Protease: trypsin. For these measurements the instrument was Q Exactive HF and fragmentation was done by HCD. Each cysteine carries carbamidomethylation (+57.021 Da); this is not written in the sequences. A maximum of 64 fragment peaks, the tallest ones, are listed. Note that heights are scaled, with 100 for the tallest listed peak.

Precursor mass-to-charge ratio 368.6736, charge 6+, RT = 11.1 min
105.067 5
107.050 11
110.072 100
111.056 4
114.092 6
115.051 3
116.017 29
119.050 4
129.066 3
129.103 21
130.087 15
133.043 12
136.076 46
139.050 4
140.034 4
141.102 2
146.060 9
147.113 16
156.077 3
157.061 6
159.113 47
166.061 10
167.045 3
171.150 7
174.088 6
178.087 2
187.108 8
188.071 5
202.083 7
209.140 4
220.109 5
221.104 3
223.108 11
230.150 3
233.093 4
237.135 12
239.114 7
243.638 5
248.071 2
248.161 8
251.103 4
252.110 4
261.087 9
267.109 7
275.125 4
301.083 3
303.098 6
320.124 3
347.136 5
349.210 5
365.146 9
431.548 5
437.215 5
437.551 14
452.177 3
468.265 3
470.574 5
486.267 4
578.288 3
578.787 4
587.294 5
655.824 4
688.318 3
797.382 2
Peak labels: y1 (147.113), y2 (248.161), y3 (349.210), y4 (486.267), y4²⁺ (243.638), y10²⁺ (587.294), y11²⁺ (655.824), y11³⁺ (437.551), y12³⁺ (470.574), b2 (202.083), b3 (365.146), b4 (452.177), y1-H2O (129.103), y1-NH3 (130.087), y2-H2O (230.150), y10-H2O²⁺ (578.288), b3-H2O (347.136), a2 (174.088), SV-CO internal (159.113), SV internal (187.108), VH-CO internal (209.140), HT-H2O internal (221.104), SY-CO internal (223.108), SY-H2O internal (233.093), VH internal (237.135), HT internal (239.114), SC internal (248.071), SY internal (251.103), HN internal (252.110), HE internal (267.109), HH internal (275.125), HEGL internal (437.215), imm. H (110.072), imm. C(cam) (133.043), imm. Y (136.076), y10-H2O²⁺ M+1 (578.787)
Possible sequences:
* NSYSCSVVHEGLHNHHTTK	high
Formula: C92H139N31O31S
Precursor error: +0.2 ppm
Bond coverage: 10 of 18
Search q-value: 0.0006
Observed mass: 2205.998 Da
Stretches of unproven order: N1-S2, C5-V7, E10-H15